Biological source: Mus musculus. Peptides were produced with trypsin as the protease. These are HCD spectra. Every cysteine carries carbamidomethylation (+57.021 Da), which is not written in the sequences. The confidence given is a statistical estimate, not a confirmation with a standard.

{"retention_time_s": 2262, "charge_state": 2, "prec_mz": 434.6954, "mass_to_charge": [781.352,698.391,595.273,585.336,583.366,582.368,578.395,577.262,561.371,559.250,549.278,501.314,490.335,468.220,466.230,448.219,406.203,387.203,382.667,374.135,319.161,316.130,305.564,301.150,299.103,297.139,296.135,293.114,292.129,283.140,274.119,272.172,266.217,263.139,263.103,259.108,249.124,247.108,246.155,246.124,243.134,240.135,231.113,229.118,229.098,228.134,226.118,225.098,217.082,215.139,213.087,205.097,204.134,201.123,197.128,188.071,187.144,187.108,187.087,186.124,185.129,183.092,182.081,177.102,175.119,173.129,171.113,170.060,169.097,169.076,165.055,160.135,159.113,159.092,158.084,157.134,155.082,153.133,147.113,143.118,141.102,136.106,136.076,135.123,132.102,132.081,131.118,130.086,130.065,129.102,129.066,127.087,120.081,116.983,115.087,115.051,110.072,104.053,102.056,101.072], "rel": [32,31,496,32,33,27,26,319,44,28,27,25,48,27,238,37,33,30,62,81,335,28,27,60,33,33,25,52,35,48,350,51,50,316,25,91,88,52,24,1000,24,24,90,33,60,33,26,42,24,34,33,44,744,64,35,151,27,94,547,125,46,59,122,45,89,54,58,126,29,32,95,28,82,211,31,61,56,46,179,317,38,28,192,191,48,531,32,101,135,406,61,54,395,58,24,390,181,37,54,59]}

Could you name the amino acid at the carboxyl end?
K, lysine.

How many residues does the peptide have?
The peptide has 7 residues.

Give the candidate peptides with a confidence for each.
1) SWEFDGK - firm, 99%

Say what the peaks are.
ion	m/z
imm E	102.056
imm F	120.081
y1-H2O	129.102
y1-NH3	130.086
y1	147.113
imm W	159.092
y2-H2O	186.124
y2-NH3	187.108
y2	204.134
a2	246.124
FD internal	263.103
b2	274.119
y3-H2O	301.150
WE internal	316.130
y3	319.161
y6-NH3++	382.667
y4-H2O	448.219
y4	466.230
y5-H2O	577.262
y5	595.273
y6	781.352

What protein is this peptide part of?
Titin (Ttn, A2ASS6), residues 17632 to 17638.

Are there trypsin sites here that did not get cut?
Missed sites: 0.

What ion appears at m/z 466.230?
For m/z 466.230, the assignment is y4: the last 4 residues (FDGK), charge 1+.

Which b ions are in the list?
b2.